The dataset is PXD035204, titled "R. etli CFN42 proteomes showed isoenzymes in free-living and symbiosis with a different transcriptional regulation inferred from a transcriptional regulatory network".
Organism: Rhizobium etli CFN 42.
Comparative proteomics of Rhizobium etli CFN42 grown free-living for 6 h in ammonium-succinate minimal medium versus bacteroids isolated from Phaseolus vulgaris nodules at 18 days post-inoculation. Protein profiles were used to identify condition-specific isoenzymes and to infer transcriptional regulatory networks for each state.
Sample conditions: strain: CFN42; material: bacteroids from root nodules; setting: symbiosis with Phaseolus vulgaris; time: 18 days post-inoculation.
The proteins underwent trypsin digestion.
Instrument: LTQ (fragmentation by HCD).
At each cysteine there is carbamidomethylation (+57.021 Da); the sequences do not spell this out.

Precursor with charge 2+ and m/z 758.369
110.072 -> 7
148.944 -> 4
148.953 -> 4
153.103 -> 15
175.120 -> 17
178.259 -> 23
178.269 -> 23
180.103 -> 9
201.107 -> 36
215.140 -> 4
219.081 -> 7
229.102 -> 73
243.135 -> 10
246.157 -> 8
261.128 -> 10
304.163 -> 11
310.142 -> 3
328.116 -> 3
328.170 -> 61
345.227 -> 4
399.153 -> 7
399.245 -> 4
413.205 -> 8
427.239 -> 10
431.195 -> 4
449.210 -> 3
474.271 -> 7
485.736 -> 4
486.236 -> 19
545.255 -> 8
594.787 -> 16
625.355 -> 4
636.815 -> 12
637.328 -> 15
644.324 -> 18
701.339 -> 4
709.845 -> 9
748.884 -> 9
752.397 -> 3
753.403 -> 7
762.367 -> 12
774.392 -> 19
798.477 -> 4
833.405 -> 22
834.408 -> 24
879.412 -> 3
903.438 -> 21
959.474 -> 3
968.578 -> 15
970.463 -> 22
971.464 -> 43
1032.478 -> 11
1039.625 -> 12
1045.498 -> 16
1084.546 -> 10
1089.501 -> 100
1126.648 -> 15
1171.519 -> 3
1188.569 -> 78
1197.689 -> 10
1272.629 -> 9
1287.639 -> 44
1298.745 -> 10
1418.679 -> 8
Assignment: PMVVGEEHYEVAR
Assignment confidence: secure
Mods: none
Share of listed intensity explained: 57%
Cleavages seen: 12 of 12
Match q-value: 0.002
Protein: ATP synthase subunit beta (atpD, Q2K3H0)
Location: 359-371
Protein's organism: Rhizobium etli
Cleavage: one end was not made by the enzyme
Fragment matches: 110.072 immonium H; 175.120 y1+; 201.107 a2+; 229.102 b2+; 246.157 y2+; 328.170 b3+; 345.227 y3+; 399.245 a4+; 427.239 b4+; 474.271 y4+; 545.255 y9++; 594.787 y10++; 637.328 y5+; 644.324 y11++; 709.845 y12++; 774.392 y6+; 879.412 b8+; 903.438 y7+; 1032.478 y8+; 1089.501 y9+; 1171.519 b10+; 1188.569 y10+; 1287.639 y11+; 1418.679 y12+